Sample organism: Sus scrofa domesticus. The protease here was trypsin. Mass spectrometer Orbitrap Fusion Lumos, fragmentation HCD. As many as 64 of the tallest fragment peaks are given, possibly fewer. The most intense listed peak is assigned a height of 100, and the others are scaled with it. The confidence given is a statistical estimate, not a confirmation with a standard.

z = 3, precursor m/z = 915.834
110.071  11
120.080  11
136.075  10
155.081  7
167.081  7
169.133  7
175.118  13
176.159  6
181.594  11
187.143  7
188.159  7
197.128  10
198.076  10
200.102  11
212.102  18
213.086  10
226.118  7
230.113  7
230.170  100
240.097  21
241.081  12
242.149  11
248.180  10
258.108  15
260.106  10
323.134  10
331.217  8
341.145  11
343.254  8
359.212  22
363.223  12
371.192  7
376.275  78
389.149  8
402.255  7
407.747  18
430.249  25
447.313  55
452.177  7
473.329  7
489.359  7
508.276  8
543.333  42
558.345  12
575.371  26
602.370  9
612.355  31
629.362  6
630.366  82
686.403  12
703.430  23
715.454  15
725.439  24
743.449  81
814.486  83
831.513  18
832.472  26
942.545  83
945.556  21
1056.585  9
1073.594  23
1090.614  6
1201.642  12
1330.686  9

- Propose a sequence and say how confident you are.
  [TMT6plex]-EALSLAQMQEQTLQLEQQAK[TMT6plex]
Reliability: 0.99
Runners-up: none close

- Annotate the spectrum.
  200.102: internal-AQ; 212.102: internal-QT-H2O; 230.113: internal-QT; 230.170: cleaved tag; 240.097: internal-QE-H2O; 242.149: internal-LQ; 258.108: internal-QE; 260.106: internal-QM; 331.217: a1+; 359.212: b1+; 371.192: internal-QLE; 376.275: y1+; 389.149: internal-MQE; 402.255: a2+; 430.249: b2+; 447.313: y2+; 543.333: b3+; 558.345: y3-NH3+; 575.371: y3+; 602.370: a4+; 612.355: b4-H2O+; 630.366: b4+; 686.403: y4-NH3+; 703.430: y4+; 715.454: a5+; 725.439: b5-H2O+; 743.449: b5+; 814.486: b6+; 832.472: y5+; 942.545: b7+; 945.556: y6+; 1056.585: y7-NH3+; 1073.594: b8+; 1201.642: b9+; 1330.686: b10+